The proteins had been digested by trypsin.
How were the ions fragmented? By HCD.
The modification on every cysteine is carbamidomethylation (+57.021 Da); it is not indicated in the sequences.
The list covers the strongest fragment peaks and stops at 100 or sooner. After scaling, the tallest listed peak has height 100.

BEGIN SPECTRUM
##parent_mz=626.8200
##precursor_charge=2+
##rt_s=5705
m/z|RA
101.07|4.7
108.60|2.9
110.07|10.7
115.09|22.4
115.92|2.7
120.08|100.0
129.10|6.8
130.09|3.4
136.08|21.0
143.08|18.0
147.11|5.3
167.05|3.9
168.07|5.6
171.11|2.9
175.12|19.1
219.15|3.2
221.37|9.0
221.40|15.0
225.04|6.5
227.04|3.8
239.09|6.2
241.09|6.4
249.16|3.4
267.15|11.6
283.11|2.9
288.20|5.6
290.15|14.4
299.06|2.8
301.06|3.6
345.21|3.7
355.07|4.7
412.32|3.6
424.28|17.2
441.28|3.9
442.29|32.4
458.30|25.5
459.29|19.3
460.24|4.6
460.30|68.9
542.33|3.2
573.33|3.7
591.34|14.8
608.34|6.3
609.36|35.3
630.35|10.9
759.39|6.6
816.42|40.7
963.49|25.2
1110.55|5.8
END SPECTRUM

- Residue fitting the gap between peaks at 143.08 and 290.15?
  Difference 147.07, in line with phenylalanine (F) (residue mass 147.07).

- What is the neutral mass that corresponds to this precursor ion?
  Result 1251.625 Da; calc: (m/z − 1.00728) × 2.

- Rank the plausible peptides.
    [Carbamyl]-VFFGEGDGIIR - 99%

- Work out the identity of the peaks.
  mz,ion
115.09,a(1)
120.08,F immonium
143.08,b(1)
171.11,internal-GI
175.12,y(1)
288.20,y(2)
290.15,b(2)
441.28,y(4)-NH3
458.30,y(4)
573.33,y(5)
630.35,y(6)
759.39,y(7)
816.42,y(8)
963.49,y(9)
1110.55,y(10)